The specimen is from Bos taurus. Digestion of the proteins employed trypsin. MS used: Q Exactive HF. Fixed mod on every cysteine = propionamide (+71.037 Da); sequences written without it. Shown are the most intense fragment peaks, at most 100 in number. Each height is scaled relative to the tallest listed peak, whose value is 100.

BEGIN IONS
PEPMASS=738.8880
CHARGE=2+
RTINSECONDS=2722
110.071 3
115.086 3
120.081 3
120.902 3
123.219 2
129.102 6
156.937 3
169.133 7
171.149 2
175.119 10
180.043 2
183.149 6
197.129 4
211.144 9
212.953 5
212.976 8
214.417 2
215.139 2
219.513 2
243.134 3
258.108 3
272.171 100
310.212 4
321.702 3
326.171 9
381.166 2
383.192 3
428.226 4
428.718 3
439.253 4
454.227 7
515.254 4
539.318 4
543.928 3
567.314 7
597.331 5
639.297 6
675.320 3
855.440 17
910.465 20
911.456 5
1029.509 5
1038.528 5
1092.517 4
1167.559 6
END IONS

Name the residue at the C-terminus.
Arginine (R)

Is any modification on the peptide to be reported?
No, nothing to report.

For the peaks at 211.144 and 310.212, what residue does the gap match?
The observed gap, 99.068, agrees with the residue mass of valine (V), 99.068.

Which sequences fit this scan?
LPVEGAPSEPLDPR - 99%

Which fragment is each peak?
175.119 y1 | 272.171 y2 | 597.331 y5 | 910.465 y8 | 1038.528 y10 | 1167.559 y11 | 211.144 b2 | 310.212 b3 | 439.253 b4 | 567.314 b6 | 183.149 a2 | 539.318 a6 | 169.133 internal-PV-CO | 197.129 internal-PV | 258.108 internal-EGA | 326.171 internal-PVE | 383.192 internal-PVEG | 454.227 internal-PVEGA | 639.297 internal-PSEPLD

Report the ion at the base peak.
The peak at m/z 272.171 comes from y2, that is, the last 2 residues (PR), charge 1+.

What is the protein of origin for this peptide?
GDP-D-glucose phosphorylase 1 (GDPGP1, Q5E9T1), residues 228 to 241.

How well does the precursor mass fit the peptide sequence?
The calculated value is m/z 738.8883, and the resulting error is -0.4 ppm.

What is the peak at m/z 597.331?
At m/z 597.331: y5, corresponding to the last 5 residues (PLDPR), charge 1+.